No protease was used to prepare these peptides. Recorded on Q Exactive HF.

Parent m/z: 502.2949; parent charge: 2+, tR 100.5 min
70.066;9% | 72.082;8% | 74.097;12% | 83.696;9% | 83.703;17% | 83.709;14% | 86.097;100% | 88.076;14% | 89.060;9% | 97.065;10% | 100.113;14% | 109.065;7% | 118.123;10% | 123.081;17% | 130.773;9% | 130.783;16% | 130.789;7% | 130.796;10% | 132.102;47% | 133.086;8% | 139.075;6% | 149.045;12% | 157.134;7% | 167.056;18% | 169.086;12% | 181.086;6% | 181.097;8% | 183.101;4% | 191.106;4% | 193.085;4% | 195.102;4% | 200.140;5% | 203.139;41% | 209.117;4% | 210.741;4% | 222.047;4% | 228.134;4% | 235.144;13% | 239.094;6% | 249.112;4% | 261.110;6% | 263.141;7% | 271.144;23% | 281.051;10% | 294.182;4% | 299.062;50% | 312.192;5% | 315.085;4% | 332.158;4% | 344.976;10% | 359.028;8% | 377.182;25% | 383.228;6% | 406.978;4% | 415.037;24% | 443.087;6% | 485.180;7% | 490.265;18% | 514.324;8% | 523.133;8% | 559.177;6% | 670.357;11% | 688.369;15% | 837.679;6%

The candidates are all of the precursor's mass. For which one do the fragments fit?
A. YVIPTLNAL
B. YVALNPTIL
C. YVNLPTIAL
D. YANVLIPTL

The answer is C. Counting the matched b and y ions gives 3 for A, 2 for B, 7 for C and 1 for D.

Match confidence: confident, 99%
Fragment assignments:
- y1, 132.10
- y2, 203.14
- y5, 514.32
- b2, 263.14
- b3, 377.18
- b4, 490.27
- b6, 688.37
- b6-H2O, 670.36
- a2, 235.14
- internal-LPT-H2O, 294.18
- internal-LPT, 312.19
- internal-PTIA, 383.23
- immonium P, 70.07
- immonium V, 72.08
- immonium L/I, 86.10